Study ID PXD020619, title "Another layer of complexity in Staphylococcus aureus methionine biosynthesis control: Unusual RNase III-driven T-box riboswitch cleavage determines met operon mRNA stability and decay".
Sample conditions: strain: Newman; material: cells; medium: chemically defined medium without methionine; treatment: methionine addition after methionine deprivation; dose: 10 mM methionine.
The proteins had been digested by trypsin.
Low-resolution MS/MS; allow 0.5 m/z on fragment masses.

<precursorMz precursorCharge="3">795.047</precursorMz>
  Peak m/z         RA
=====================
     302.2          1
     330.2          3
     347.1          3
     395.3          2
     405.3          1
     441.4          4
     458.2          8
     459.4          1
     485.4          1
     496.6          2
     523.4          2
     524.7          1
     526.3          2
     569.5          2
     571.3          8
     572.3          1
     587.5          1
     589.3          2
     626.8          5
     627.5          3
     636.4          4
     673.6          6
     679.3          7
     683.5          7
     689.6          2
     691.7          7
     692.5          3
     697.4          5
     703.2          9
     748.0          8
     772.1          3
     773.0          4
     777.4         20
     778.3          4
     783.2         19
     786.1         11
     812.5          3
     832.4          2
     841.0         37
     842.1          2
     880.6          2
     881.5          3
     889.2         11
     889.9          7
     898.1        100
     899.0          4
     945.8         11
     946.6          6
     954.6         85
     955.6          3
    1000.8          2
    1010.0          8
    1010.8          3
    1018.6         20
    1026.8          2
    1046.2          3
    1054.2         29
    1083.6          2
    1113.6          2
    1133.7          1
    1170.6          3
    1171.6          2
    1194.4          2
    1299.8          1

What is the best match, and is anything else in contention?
{"EFAQLNGEEINEQPSNFK[Label:13C(6)15N(2)]DR[Label:13C(6)15N(4)]": "99%"}

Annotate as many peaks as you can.
898.1 is y15++; 954.6 is y16++; 841.0 is y14++; 1054.2 is y18++; 1018.6 is y17++ or b9; 889.2 is b8 or y15-H2O++; 945.8 is y16-H2O++ or y16-NH3++; 703.2 is b6 or y18+++; 571.3 is b5-H2O; 458.2 is b4-H2O; 748.0 is y12++; 683.5 is y11++; 626.8 is y10++; 697.4 is y5; 441.4 is y7++; 812.5 is y13++; 330.2 is b3-H2O; 881.5 is y7; 572.3 is b5-H2O isotope; 459.4 is b4-H2O isotope